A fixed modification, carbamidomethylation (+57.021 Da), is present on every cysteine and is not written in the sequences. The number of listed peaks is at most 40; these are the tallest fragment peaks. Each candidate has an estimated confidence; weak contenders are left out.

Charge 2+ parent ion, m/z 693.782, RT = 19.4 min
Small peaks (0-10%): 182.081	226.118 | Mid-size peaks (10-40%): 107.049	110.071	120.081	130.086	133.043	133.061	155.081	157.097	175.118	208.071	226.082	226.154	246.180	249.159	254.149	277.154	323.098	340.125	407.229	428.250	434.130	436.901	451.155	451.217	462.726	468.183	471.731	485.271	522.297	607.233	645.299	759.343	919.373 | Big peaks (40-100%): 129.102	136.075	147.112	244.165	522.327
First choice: [Gln->pyro-Glu]-QNNQCNCGPSPK [99%]
Modified residues: cyclisation to pyroglutamate on the N-terminus
Calculated monoisotopic mass: 1385.5452 Da
Explained intensity: 46%
Cleavages seen: 9 of 11
Species: Brugia malayi
Precursor neutral mass: 1385.549 Da
What each peak is: 147.11 (y1 +K), 244.17 (y2 +P), 428.25 (y4 +PS), 485.27 (y5 +G), 645.30 (y6 +C), 759.34 (y7 +N), 919.37 (y8 +C), 226.08 (b2 +[Gln->pyro-Glu]-QN), 340.13 (b3 +N), 468.18 (b4 +Q), 129.10 (y1-18), 130.09 (y1-17), 226.15 (y2-18), 208.07 (b2-18), 323.10 (b3-17), 451.16 (b4-17), 133.04 (imm C(cam))

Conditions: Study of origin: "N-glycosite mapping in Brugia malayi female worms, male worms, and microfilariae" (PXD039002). Sampled organism(s): Brugia malayi. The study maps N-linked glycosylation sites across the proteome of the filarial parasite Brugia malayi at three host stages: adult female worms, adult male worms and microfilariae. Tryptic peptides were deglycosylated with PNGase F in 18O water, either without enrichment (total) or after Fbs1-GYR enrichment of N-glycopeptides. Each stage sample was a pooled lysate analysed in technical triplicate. Conditions of this sample: material: microfilariae; time: microfilariae; treatment: PNGase F deglycosylation in 18O water; extract: total tryptic peptides (no enrichment). Proteolysis was carried out with trypsin. The spectra come from Q Exactive, and fragmentation was by HCD.